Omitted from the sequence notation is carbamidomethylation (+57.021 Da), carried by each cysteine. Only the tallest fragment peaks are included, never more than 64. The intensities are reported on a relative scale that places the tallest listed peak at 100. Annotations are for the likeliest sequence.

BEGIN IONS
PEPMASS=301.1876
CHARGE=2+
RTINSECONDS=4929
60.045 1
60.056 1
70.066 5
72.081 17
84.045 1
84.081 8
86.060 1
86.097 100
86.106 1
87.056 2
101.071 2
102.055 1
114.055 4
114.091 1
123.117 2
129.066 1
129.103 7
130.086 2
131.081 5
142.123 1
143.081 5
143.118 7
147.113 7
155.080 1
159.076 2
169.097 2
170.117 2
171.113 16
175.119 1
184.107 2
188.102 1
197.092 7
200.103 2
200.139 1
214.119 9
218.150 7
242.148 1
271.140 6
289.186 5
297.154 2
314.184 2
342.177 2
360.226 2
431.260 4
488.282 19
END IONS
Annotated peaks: 147.11 -> y1 +K, 218.15 -> y2 +A, 289.19 -> y3 +A, 360.23 -> y4 +A, 431.26 -> y5 +A, 488.28 -> y6 +G, 171.11 -> b2 +LG, 242.15 -> b3 +A, 129.10 -> y1-H2O, 130.09 -> y1-NH3, 200.14 -> y2-H2O, 143.12 -> a2, 101.07 -> GA-CO internal, 129.07 -> GA internal, 143.08 -> AA internal, 200.10 -> GAA internal, 214.12 -> AAA internal, 271.14 -> GAAA internal, 84.08 -> immonium K-NH3, 86.10 -> immonium L/I
Call: LGAAAAK - very high
Elemental formula: C26H48N8O8; Explained intensity: 75%; Bond coverage: 6 of 6; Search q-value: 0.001; Precursor neutral mass: 600.361 Da

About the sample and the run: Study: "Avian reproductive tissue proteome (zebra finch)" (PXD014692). The sample was sourced from Taeniopygia guttata. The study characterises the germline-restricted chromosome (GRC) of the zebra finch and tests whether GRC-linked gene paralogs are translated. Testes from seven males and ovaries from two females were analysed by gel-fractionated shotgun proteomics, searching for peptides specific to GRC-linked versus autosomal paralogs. Gonads dounced in RIPA buffer, 150 µg protein run on NuPAGE gel, 4 molecular-weight fractions per sample, in-gel trypsin digestion, StageTip desalting; EASY-nLC 1200 C18 215-min gradient, Q Exactive HF Top20 DDA, MaxQuant LFQ. The sample: run type: fraction series; extract: RIPA buffer protein extract, SDS-PAGE in-gel tryptic digest. Cleavage enzyme: trypsin. The peptide ions were fragmented by HCD.